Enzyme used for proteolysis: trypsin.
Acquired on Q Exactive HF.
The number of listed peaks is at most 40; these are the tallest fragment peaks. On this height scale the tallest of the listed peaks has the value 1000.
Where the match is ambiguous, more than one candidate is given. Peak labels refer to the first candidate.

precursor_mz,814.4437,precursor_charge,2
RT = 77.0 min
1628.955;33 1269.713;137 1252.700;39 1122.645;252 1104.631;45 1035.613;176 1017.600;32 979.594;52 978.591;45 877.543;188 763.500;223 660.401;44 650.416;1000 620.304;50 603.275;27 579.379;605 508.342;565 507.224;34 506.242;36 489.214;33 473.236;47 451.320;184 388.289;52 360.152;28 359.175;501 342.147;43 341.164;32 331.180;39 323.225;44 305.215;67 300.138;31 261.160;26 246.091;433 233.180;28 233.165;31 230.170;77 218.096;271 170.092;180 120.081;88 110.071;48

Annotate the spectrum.
y1 +K[+304.2071] 451.320, y2 +G 508.342, y3 +A 579.379, y4 +A 650.416, y5 +I 763.500, y6 +N 877.543, y7 +T 978.591, y8 +G 1035.613, y9 +S 1122.645, y10 +F 1269.713, b2 +NM 246.091, b3 +L 359.175, b4 +F 506.242, y8-H2O 1017.600, y9-H2O 1104.631, b3-H2O 341.164, b3-NH3 342.147, b4-NH3 489.214, a2 218.096, a3 331.180, internal-LF-CO 233.165, internal-LF 261.160, internal-SGTN 360.152, Imm-F 120.081, intact tag 305.215, y7 iso1 979.594

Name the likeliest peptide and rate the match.
NMLFSGTNIAAGK[+304.2071] (firm, 99%)

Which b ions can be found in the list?
b2, b3 and b4.

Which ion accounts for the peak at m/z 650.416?
The ion y4 accounts for m/z 650.416: the last 4 residues (AAGK), charge 1+.

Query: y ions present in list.
y1, y2, y3, y4, y5, y6, y7, y8, y9 and y10.

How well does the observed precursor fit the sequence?
Computed m/z 814.4435, giving +0.3 ppm error.